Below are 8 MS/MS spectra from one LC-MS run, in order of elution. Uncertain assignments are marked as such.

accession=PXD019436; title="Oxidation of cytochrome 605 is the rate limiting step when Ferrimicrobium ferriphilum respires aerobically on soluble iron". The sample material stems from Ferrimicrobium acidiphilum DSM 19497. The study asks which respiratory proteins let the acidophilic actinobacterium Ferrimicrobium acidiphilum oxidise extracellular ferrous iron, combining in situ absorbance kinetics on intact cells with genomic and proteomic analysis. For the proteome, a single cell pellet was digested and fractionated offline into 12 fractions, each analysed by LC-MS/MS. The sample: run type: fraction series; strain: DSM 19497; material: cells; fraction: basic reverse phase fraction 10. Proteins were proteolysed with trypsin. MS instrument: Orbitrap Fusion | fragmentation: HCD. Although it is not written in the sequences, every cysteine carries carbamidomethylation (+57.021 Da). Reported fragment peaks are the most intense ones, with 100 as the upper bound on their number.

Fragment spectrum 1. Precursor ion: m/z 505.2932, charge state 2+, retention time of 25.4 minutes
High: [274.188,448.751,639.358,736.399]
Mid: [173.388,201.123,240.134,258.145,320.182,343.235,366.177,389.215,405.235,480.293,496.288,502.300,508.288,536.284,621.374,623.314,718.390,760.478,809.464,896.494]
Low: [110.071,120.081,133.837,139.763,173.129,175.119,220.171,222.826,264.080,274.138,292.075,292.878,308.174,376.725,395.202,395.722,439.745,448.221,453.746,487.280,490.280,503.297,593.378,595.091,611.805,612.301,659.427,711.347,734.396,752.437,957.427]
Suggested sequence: LSGLHIDVR
Est. probability: 0.99
Modified residues: none; Mass error: +0.2 ppm; Bond coverage: 8 of 8; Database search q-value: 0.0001; Source protein: Transcription termination/antitermination protein NusA (nusA, A0A0D8FWS4)
Peak assignments:
mz,ion
175.119,y1
274.188,y2
389.215,y3
502.300,y4
639.358,y5
320.182,y5^2+
752.437,y6
376.725,y6^2+
809.464,y7
405.235,y7^2+
896.494,y8
448.751,y8^2+
201.123,b2
258.145,b3
508.288,b5
621.374,b6
736.399,b7
439.745,y8-H2O^2+
240.134,b3-H2O
490.280,b5-H2O
718.390,b7-H2O
173.129,a2
480.293,a5
593.378,a6
496.288,parent-H2O^2+
308.174,int GLH
366.177,int HID
395.202,int SGLH
110.071,imm(H)

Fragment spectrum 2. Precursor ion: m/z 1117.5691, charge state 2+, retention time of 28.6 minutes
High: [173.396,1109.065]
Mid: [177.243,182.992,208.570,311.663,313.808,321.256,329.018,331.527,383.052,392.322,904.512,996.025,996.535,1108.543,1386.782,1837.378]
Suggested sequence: no confident match

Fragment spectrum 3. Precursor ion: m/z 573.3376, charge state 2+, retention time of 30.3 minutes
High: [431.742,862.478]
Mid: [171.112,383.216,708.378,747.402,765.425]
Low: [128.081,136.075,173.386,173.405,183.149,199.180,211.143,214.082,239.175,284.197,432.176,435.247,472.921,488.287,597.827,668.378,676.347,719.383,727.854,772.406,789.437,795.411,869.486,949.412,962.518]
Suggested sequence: not identified

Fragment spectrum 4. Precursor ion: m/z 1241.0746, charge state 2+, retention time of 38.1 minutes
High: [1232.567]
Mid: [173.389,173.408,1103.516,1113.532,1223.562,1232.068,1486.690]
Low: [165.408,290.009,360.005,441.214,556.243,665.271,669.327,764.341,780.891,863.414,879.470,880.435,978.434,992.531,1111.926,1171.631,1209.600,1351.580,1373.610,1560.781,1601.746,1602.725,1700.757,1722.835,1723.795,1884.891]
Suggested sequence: QFGPDHVVDLMEGGTTQLDYMK
Est. probability: 0.90
Modified residues: none; Mass error: -0.2 ppm; Bond coverage: 9 of 21; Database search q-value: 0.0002; Source protein: Leucine-binding protein domain-containing protein (FEAC_21700, A0A0D8FSZ8)
Peak assignments:
mz,ion
441.214,y3
556.243,y4
669.327,y5
1113.532,y10
1373.610,y12
1486.690,y13
1601.746,y14
1700.757,y15
1103.516,y20^2+
880.435,b8
665.271,b6-NH3
764.341,b7-NH3
863.414,b8-NH3
978.434,b9-NH3
1351.580,b12-NH3
1232.068,parent-H2O^2+
1232.567,parent-NH3^2+

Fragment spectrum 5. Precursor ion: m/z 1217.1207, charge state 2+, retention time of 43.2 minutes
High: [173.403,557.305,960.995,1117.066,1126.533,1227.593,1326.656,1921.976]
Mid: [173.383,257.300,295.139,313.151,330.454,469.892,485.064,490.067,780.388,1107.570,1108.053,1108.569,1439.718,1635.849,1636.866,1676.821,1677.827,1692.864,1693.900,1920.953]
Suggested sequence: SLPGASPMGPVLVTPDELDPLGDR
Est. probability: 0.90
Modified residues: none; Mass error: +0.5 ppm; Bond coverage: 9 of 23; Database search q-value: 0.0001; Source protein: Ureidoglycolate lyase (FEAC_17270, A0A0D8FT94)
Peak assignments:
mz,ion
557.305,y5
1126.533,y10
1227.593,y11
1326.656,y12
1439.718,y13
1635.849,y15
1692.864,y16
1920.953,y18
960.995,y18^2+
1117.066,y22^2+
1107.570,b12
1108.053,y22-H2O^2+
1108.569,y22-NH3^2+
313.151,int PGAS
1636.866,y15 isotope

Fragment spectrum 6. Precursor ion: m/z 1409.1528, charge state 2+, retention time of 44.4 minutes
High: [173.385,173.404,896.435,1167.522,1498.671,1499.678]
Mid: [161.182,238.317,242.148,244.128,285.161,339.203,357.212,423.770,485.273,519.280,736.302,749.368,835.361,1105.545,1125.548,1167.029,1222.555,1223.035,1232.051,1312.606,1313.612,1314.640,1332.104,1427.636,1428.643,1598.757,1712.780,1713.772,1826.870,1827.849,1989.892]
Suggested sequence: GVSLQPSCYLDVADGMEVFTESDAVK
Est. probability: 0.90
Modified residues: only the fixed ones; Mass error: +0.9 ppm; Bond coverage: 10 of 25; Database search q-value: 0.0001; Source protein: NADH-quinone oxidoreductase (nqo3, A0A0D8FYQ4)
Peak assignments:
mz,ion
519.280,y5
749.368,y7
896.435,y8
1312.606,y12
1427.636,y13
1498.671,y14
1712.780,y16
1167.029,y21^2+
244.128,b3
357.212,b4
485.273,b5
1105.545,b10
1222.555,y22-NH3^2+
339.203,b4-H2O
736.302,int PSCYLD
1313.612,y12 isotope
1428.643,y13 isotope
1499.678,y14 isotope
1713.772,y16 isotope

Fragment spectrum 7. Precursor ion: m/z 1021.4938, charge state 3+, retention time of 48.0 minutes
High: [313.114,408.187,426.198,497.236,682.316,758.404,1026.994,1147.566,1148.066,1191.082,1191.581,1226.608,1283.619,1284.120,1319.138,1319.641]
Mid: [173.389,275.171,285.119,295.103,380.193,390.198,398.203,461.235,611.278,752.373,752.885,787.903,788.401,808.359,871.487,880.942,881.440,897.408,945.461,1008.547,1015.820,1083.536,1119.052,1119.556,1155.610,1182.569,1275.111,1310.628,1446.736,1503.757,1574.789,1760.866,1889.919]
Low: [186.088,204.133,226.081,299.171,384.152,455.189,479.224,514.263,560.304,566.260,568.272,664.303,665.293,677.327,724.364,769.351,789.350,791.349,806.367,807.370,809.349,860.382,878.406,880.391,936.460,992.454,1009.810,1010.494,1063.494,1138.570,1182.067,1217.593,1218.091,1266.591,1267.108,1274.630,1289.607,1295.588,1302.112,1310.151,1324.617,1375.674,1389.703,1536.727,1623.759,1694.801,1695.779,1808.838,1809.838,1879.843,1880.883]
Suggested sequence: none found

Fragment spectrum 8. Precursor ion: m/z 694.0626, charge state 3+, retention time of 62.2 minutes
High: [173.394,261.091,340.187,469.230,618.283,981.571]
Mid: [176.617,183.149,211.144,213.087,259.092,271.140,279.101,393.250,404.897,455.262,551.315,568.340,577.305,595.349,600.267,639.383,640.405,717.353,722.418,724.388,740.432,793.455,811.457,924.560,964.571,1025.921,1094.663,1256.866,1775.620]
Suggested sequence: AAQLAIATALGLLGVVPLEEM
Est. probability: 0.99
Modified residues: none; Mass error: +0.5 ppm; Bond coverage: 12 of 20; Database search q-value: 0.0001; Source protein: Arginine--tRNA ligase (argS, A0A0D8FYN6)
Peak assignments:
mz,ion
279.101,y2
618.283,y5
717.353,y6
271.140,b3
455.262,b5
568.340,b6
639.383,b7
740.432,b8
811.457,b9
924.560,b10
981.571,b11
1094.663,b12
261.091,y2-H2O
600.267,y5-H2O
551.315,b6-NH3
722.418,b8-H2O
793.455,b9-H2O
183.149,int PL-CO
211.144,int PL
259.092,int EE
340.187,int PLE
469.230,int PLEE